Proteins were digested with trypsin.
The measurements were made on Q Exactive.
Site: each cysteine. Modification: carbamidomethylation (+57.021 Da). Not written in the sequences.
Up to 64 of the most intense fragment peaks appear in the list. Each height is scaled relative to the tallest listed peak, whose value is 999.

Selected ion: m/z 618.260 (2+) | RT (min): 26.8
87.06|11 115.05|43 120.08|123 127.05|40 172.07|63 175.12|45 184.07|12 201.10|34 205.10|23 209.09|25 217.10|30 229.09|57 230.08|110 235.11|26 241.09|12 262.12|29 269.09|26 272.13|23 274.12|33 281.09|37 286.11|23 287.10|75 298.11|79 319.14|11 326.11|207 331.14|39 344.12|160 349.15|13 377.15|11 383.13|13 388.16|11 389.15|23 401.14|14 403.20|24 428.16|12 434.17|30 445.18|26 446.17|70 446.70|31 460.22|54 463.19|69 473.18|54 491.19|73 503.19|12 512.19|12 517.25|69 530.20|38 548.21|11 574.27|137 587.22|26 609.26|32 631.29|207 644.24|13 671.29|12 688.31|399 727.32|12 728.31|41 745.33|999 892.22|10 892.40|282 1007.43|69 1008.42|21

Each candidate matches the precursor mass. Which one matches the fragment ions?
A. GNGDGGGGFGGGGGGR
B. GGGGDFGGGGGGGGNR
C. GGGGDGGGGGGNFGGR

It is B, GGGGDFGGGGGGGGNR. Matched fragment ions of the b and y series: 11 for A, 17 for B and 9 for C.

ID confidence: 99%
Marked peaks:
a(2): 87.06
b(2): 115.05
imm F: 120.08
b(3): 172.07
y(1): 175.12
a(4): 201.10
FG internal: 205.10
b(4): 229.09
GGD internal: 230.08
FGG internal: 262.12
y(2)-NH3: 272.13
GGGN internal: 286.11
GGGD internal: 287.10
FGGG internal: 319.14
b(5)-H2O: 326.11
b(5): 344.12
GGDF internal: 377.15
y(4): 403.20
y(11) 2+: 446.70
y(5): 460.22
a(6): 463.19
b(6)-H2O: 473.18
b(6): 491.19
y(6): 517.25
b(7)-H2O: 530.20
b(7): 548.21
y(7): 574.27
b(8)-H2O: 587.22
precursor-H2O 2+: 609.26
y(8): 631.29
b(9)-H2O: 644.24
y(9)-NH3: 671.29
y(9): 688.31
y(10)-NH3: 728.31
y(10): 745.33
y(11): 892.40
y(12): 1007.43